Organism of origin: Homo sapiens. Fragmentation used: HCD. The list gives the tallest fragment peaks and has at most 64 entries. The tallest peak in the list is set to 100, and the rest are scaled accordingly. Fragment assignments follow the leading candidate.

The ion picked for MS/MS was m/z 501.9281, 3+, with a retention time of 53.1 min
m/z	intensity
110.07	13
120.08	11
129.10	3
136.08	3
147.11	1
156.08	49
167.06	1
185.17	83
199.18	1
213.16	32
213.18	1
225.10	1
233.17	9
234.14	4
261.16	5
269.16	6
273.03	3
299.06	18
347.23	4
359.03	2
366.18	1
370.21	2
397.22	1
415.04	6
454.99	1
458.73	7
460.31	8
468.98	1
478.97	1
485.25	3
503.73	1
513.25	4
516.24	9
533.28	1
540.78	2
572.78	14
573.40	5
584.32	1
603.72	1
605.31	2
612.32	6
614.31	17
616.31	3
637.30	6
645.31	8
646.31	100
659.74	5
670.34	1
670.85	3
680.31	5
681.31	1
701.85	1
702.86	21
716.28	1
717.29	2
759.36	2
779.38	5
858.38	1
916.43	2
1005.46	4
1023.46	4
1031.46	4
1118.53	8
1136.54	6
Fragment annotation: imm. H at 110.07 | imm. F at 120.08 | imm. Y at 136.08 | y1 at 156.08 | a2 at 185.17 | b2 at 213.16 | int(LF-CO) at 233.17 | int(LF) at 261.16 | y2 at 269.16 | int(LDH) at 366.18 | y3 at 370.21 | y7²⁺ at 458.73 | int(FLDH) at 513.25 | y8²⁺ at 516.24 | y4 at 533.28 | y9-CH4SO²⁺ at 540.78 | y9²⁺ at 572.78 | y10-CH4SO²⁺ at 614.31 | y10-H2O²⁺ at 637.30 | y10²⁺ at 646.31 | y5 at 680.31 | y11²⁺ at 702.86 | y6 at 779.38 | y7 at 916.43 | y8 at 1031.46
Peptide call: VLFLDHVM(ox)YTIH (prob. 0.99)
Molecular formula: C71H106N16O18S
Calculated monoisotopic mass: 1502.7592 Da
Measured neutral mass: 1502.762 Da